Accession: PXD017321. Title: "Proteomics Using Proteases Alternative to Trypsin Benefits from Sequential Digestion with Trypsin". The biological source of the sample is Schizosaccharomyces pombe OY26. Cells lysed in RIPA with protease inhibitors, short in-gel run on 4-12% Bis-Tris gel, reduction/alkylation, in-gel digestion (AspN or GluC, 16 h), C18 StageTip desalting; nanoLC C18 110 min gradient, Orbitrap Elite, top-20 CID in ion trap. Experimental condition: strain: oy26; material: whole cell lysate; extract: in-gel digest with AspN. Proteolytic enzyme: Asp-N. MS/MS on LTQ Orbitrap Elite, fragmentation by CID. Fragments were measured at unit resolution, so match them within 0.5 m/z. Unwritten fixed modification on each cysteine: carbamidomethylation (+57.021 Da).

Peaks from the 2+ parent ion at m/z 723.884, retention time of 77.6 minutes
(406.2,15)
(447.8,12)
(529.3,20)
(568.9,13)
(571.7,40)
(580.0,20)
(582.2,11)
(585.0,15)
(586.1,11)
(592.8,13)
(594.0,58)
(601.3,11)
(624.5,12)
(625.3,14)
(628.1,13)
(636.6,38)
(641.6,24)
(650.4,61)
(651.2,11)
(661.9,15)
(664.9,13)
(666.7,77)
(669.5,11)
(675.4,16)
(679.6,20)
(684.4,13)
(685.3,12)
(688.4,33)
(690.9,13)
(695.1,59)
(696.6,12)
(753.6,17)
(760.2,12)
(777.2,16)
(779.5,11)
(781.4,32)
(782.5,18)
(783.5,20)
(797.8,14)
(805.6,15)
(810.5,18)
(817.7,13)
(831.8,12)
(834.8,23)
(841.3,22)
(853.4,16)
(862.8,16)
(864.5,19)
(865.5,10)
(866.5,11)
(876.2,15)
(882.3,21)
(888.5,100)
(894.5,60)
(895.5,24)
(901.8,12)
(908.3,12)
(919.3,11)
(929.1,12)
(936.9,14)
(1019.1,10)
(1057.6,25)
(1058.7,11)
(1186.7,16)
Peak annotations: {"779.5": "y6", "666.7": "y11^2", "781.4": "b7", "894.5": "b8", "1057.6": "b9", "1186.7": "b10", "594.0": "b10^2", "650.4": "b11^2 or b6-H2O", "782.5": "b7 iso1", "895.5": "b8 iso1", "1058.7": "b9 iso1"}
Likeliest peptide: DKRGNPILYELE
Confidence in the match: firm
Molecular formula: C64H103N17O21; Calculated monoisotopic mass: 1445.7514 Da; Source protein: Serine hydroxymethyltransferase, mitochondrial (shm2, Q10104); Position in protein: 285-296; Neutral mass: 1445.753 Da